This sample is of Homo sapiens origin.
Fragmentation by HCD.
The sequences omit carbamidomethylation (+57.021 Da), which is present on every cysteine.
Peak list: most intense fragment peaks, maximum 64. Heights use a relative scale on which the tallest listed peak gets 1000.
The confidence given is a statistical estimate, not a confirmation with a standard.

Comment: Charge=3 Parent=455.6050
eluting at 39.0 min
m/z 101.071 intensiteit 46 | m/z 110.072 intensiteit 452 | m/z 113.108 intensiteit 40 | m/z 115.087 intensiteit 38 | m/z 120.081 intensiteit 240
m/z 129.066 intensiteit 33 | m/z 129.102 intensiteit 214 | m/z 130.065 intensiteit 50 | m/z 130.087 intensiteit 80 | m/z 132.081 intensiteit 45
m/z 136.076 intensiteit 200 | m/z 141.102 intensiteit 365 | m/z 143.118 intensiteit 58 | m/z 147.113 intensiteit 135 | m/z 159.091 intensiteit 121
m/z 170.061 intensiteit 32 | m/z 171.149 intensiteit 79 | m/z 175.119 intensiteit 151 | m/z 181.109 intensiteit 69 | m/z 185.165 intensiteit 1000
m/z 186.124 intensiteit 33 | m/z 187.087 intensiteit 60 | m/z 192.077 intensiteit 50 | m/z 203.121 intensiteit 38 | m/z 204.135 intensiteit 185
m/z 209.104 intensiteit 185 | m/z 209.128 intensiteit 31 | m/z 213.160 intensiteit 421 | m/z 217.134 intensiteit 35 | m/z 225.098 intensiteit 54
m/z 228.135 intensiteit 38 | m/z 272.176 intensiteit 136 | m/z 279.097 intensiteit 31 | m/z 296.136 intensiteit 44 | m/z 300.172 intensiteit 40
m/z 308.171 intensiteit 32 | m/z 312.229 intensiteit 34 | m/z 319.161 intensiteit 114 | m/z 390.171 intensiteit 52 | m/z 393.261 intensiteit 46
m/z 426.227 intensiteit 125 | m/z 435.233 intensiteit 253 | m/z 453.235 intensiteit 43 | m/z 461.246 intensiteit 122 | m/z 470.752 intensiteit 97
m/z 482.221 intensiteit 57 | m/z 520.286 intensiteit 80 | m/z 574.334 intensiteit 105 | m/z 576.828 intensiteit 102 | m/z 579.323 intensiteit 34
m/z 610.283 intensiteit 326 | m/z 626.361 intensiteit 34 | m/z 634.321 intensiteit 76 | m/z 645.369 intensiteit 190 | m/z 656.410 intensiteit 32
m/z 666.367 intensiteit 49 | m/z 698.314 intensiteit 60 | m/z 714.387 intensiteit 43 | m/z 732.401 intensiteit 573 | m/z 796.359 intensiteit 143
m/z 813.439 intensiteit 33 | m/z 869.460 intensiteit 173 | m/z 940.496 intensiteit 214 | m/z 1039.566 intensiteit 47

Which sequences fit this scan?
{"IVLVAHSALGTQR": "99%"}

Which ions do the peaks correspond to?
- imm. Q, 101.07
- imm. H, 110.07
- y1, 175.12
- int. AH-28, 181.11
- a2, 185.17
- int. AH, 209.10
- b2, 213.16
- int. HS, 225.10
- int. AHS, 296.14
- int. VAH, 308.17
- int. VLV, 312.23
- y8-18^2, 426.23
- y8^2, 435.23
- y4, 461.25
- y9^2, 470.75
- y10^2, 520.29
- y5, 574.33
- y11^2, 576.83
- y12^2, 626.36
- y6, 645.37
- y7-18, 714.39
- y7, 732.40
- y8, 869.46
- y9, 940.50
- y10, 1039.57

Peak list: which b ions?
b2.

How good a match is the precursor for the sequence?
theoretical_mz=455.6051; error=-0.3 ppm.

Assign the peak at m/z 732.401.
The annotation at m/z 732.401 is y7, which stands for the last 7 residues (SALGTQR), charge 1+.

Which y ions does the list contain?
y1, y4, y5, y6, y7, y8, y9, y10, y11 and y12.